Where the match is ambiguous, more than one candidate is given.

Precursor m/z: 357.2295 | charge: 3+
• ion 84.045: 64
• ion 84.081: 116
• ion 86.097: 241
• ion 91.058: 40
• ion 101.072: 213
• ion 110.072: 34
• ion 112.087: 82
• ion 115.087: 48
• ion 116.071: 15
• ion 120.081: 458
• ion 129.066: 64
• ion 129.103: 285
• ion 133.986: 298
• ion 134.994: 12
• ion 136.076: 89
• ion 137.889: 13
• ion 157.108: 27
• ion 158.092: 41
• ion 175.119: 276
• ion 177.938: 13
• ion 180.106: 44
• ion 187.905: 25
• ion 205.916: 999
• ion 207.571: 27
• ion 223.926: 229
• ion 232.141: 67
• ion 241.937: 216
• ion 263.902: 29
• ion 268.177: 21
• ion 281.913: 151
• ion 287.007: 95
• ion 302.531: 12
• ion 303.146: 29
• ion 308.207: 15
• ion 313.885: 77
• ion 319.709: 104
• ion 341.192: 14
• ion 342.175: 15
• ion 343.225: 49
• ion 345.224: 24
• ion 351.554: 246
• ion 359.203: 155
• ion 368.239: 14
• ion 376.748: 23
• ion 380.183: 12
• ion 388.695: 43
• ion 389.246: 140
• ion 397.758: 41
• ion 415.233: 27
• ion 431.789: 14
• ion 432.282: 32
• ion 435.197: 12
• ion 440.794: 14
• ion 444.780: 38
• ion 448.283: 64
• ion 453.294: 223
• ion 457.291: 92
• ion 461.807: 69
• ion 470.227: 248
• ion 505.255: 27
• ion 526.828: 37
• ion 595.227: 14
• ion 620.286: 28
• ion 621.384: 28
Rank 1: FKRPPLRR
P(correct): 0.98
Modified residues: none
Formula: C49H84N18O9
Calculated monoisotopic mass: 1068.6669 Da
Mass error: -0.2 ppm
Share of listed intensity explained: 34%
Cleavages seen: 4 of 7
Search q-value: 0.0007
Observed mass: 1068.667 Da
Order not shown by the fragments: P4-R7
Fragment assignments: 84.08 (Imm-K-NH3), 86.10 (Imm-L/I), 112.09 (Imm-R-NH3), 120.08 (Imm-F), 157.11 (y1-H2O), 158.09 (y1-NH3), 175.12 (y1), 308.21 (y7+++), 319.71 (y5++), 351.55 (precursor-NH3+++), 389.25 (y6-NH3++), 397.76 (y6++), 448.28 (b7++), 453.29 (y7-NH3++), 461.81 (y7++), 621.38 (y5-NH3)

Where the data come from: Sample species: Homo sapiens. The sample: material: cell-derived xenograft tumor; extract: HA-agarose immunoprecipitate, tryptic digest. Protease used: trypsin. Which instrument and fragmentation? Q Exactive HF and HCD.